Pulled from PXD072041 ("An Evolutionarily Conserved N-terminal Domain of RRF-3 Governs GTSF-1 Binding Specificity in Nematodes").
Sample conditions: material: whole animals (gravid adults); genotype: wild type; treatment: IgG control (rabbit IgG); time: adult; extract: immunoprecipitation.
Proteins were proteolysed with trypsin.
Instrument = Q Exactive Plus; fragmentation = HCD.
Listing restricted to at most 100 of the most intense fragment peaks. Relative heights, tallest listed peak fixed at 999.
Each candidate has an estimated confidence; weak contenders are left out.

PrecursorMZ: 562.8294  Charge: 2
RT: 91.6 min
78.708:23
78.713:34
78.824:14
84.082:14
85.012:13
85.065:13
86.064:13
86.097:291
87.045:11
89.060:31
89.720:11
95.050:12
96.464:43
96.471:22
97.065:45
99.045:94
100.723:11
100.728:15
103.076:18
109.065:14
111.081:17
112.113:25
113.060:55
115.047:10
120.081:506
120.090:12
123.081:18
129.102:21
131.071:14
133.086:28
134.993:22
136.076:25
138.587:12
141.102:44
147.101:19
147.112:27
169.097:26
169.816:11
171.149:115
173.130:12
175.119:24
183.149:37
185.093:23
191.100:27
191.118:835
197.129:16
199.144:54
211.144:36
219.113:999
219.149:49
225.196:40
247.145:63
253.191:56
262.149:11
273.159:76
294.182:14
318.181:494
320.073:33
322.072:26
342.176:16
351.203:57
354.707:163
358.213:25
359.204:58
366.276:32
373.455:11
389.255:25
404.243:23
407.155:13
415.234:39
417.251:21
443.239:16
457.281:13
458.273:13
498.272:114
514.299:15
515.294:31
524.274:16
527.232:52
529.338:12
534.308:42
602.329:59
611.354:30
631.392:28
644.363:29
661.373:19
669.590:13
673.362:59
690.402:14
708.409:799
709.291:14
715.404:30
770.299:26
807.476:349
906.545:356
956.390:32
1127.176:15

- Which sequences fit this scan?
  - AFVVPLFGFK - firm, 99%

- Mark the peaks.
  y1 +K at 147.112; y2 +F at 294.182; y3 +G at 351.203; y4 +F at 498.272; y5 +L at 611.354; y6 +P at 708.409; y6^2+ at 354.707; y7 +V at 807.476; y7^2+ at 404.243; y8 +V at 906.545; b2 +AF at 219.113; b3 +V at 318.181; b4 +V at 417.251; b5 +P at 514.299; y1-18 at 129.102; a2 at 191.118; a4 at 389.255; internal-VV-28 at 171.149; internal-PL-28 at 183.149; internal-VP at 197.129; internal-VV at 199.144; internal-PL at 211.144; internal-FV-28 at 219.149; internal-FV at 247.145; internal-PLF at 358.213; internal-PLFG at 415.234; internal-VPLF at 457.281; K-17 immonium at 84.082; L/I immonium at 86.097; F immonium at 120.081